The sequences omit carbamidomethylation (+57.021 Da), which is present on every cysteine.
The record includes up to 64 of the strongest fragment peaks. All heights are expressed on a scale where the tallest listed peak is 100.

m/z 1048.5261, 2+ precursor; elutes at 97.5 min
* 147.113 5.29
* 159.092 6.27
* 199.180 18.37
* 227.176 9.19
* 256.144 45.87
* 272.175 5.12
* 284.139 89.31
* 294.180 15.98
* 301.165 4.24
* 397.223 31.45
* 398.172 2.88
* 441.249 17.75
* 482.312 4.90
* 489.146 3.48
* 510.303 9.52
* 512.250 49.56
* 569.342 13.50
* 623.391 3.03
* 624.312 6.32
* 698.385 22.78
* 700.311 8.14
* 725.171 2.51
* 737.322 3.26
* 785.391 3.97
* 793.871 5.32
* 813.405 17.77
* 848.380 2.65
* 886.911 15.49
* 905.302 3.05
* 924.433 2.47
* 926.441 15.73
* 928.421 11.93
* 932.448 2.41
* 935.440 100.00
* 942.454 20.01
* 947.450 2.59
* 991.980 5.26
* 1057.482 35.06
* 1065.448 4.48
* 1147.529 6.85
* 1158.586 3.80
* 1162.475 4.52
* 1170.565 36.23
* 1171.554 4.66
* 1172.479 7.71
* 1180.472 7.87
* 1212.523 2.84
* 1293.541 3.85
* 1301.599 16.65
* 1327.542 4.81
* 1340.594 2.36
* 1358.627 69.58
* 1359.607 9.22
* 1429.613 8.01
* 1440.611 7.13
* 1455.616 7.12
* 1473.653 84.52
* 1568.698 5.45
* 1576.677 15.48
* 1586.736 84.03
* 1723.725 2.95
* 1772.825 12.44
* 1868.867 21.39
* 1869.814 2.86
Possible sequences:
  LLPWLDGMLDEDEKFFK (99%)
PTMs: none
Theoretical neutral mass: 2095.0336 Da
Error: +1.9 ppm
Protein: Fructose-bisphosphate aldolase (SMACR_08213, A0A8S8ZDL3)
Taxon: Sordaria macrospora
Observed mass: 2095.038 Da
Peak identities: y1 (147.113); y2 (294.180); y3 (441.249); y4 (569.342); y5 (698.385); y6 (813.405); y7 (942.454); y8 (1057.482); y9 (1170.565); y10 (1301.599); y11 (1358.627); y12 (1473.653); y13 (1586.736); y13++ (793.871); y14 (1772.825); y14++ (886.911); y15++ (935.440); y16++ (991.980); b2 (227.176); b4 (510.303); b5 (623.391); y15-H2O++ (926.441); a2 (199.180); a4 (482.312); internal-PW-CO (256.144); internal-PW (284.139); internal-LPW (397.223); internal-DEDE (489.146); internal-PWLD (512.250); internal-PWLDGM (700.311); immonium W (159.092)

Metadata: organism=Sordaria macrospora. Experimental condition: strain: R19027 (wild type); genotype: wild type; genome: PRJNA391581; material: mycelium; time: 7 days; medium: BMM liquid medium; method: trypsin digestion, pH 8. Digestion protease: trypsin.